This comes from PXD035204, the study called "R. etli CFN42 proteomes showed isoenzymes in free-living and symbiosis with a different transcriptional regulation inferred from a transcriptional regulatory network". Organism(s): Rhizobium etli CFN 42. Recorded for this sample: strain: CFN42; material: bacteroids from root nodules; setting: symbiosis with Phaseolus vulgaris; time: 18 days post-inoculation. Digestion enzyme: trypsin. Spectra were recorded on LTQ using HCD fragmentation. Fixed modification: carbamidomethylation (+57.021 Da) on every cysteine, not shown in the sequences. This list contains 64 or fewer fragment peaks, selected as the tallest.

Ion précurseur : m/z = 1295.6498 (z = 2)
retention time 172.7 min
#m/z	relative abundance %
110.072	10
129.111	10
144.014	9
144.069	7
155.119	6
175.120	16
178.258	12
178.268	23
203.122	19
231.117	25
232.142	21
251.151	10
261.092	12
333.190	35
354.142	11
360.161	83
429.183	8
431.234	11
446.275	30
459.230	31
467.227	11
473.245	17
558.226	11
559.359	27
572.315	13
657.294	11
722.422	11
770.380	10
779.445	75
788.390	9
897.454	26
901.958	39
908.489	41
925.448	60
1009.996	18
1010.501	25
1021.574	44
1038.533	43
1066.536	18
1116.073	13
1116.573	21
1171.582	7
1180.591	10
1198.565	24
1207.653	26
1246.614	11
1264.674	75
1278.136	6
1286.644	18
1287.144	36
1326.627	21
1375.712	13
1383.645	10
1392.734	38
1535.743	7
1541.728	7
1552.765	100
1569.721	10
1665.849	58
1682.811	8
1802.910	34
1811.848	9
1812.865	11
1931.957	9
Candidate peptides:
  VMEVLSEHLCQGWLEGYLLTGR, probability 0.99
Modified residues: only the fixed ones | Formula: C115H180N30O34S2 | Explained intensity: 92% | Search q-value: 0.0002 | From protein: Probable phosphoketolase (RHE_CH03442, Q2K4N7) | Species: Rhizobium etli | Precursor neutral mass: 2589.285 Da
Peak annotations: 175.120 y1 | 232.142 y2 | 333.190 y3 | 446.275 y4 | 559.359 y5 | 722.422 y6 | 779.445 y7 | 908.489 y8 | 1021.574 y9 | 1207.653 y10 | 1264.674 y11 | 1392.734 y12 | 1552.765 y13 | 1665.849 y14 | 1802.910 y15 | 901.958 y15(2+) | 1931.957 y16 | 1009.996 y17(2+) | 1066.536 y18(2+) | 1116.073 y19(2+) | 1180.591 y20(2+) | 231.117 b2 | 360.161 b3 | 459.230 b4 | 572.315 b5 | 788.390 b7 | 925.448 b8 | 1038.533 b9 | 1198.565 b10 | 1326.627 b11 | 1383.645 b12 | 1569.721 b13 | 1682.811 b14 | 1811.848 b15 | 1375.712 y12-NH3 | 1535.743 y13-NH3 | 770.380 b7-H2O | 203.122 a2 | 431.234 a4 | 897.454 a8 | 1541.728 a13 | 1286.644 prec-H2O(2+) | 1287.144 prec-NH3(2+) | 251.151 internal HL | 261.092 internal ME | 354.142 internal SEH | 467.227 internal LSEH | 473.245 internal MEVL | 110.072 Imm-H | 1010.501 y17(2+) isotope | 1116.573 y19(2+) isotope | 1812.865 b15 isotope